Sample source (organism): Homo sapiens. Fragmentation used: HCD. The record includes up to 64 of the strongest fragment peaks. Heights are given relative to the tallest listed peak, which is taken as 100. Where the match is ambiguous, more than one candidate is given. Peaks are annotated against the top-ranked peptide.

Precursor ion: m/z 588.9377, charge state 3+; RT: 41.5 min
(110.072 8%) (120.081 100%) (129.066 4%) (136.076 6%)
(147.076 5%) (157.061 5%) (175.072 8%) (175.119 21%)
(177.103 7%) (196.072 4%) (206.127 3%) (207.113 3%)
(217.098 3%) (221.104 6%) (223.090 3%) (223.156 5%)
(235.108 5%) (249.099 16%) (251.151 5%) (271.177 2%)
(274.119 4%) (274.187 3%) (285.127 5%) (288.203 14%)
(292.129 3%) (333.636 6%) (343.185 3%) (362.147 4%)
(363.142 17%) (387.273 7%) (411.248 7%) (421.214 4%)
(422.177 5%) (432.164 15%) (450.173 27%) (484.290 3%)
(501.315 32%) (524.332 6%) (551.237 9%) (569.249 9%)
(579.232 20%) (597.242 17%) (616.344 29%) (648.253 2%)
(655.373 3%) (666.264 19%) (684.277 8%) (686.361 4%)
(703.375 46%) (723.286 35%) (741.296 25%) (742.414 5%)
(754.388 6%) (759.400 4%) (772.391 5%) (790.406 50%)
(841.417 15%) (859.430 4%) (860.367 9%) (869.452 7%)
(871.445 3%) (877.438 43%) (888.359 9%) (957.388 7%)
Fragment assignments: y1 +R 175.119 | y2 +L 288.203 | y3 +V 387.273 | y4 +N 501.315 | y5 +D 616.344 | y6 +S 703.375 | y7 +S 790.406 | y8 +S 877.438 | b2 +(pyro)-QH 249.099 | b3 +N 363.142 | b4 +S 450.173 | b5 +F 597.242 | b6 +S 684.277 | b7 +G 741.296 | b8 +F 888.359 | y2-NH3 271.177 | y4-NH3 484.290 | y6-H2O++ 343.185 | y7-H2O 772.391 | y8-H2O 859.430 | b4-H2O 432.164 | b5-H2O 579.232 | b6-H2O 666.264 | b6-H2O++ 333.636 | b7-H2O 723.286 | b7-H2O++ 362.147 | b9-H2O 957.388 | a2 221.104 | a4 422.177 | a5 569.249 | a8 860.367 | SS-CO internal 147.076 | SS-H2O internal 157.061 | SS internal 175.072 | SF-CO internal 207.113 | SF-H2O internal 217.098 | SF internal 235.108 | FSG-H2O internal 274.119 | FSG internal 292.129 | imm(H) 110.072 | imm(F) 120.081
Sequence: (pyro)-QHNSFSGFSSSDNVLR (confident)
Error: +2.8 ppm; Share of listed intensity explained: 85%; Backbone bonds with an ion: 14 of 15; From protein: Raftlin-2 (RFTN2, Q52LD8); Taxon: Homo sapiens